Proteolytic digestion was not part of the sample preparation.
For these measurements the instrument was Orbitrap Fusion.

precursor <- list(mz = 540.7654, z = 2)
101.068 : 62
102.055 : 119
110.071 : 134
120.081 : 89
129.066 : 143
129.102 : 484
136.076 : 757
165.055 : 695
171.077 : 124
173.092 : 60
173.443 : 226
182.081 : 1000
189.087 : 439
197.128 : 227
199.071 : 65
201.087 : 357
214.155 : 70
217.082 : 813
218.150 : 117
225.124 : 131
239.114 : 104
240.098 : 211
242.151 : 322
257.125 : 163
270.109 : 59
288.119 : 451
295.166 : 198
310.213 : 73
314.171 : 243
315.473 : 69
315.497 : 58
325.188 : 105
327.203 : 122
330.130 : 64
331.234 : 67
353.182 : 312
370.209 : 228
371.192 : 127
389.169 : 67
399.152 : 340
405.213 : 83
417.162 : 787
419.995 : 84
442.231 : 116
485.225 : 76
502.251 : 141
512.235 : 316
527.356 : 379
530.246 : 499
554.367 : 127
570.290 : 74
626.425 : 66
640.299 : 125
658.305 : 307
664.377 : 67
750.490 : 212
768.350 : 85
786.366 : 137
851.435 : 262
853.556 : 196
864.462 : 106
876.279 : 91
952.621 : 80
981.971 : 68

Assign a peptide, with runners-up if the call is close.
SEAELQQLY
ID confidence: 0.99
Next best: none in contention

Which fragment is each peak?
182.081: y1+
295.166: y2+
217.082: b2+
288.119: b3+
417.162: b4+
530.246: b5+
658.305: b6+
786.366: b7+
405.213: y3-H2O+
199.071: b2-H2O+
270.109: b3-H2O+
399.152: b4-H2O+
512.235: b5-H2O+
640.299: b6-H2O+
768.350: b7-H2O+
189.087: a2+
389.169: a4+
502.251: a5+
173.092: internal EA-CO
201.087: internal EA
214.155: internal LQ-CO
242.151: internal LQ
257.125: internal QQ
314.171: internal AEL
330.130: internal EAE
353.182: internal ELQ-H2O
370.209: internal LQQ
371.192: internal ELQ
442.231: internal AELQ
102.055: imm. E
136.076: imm. Y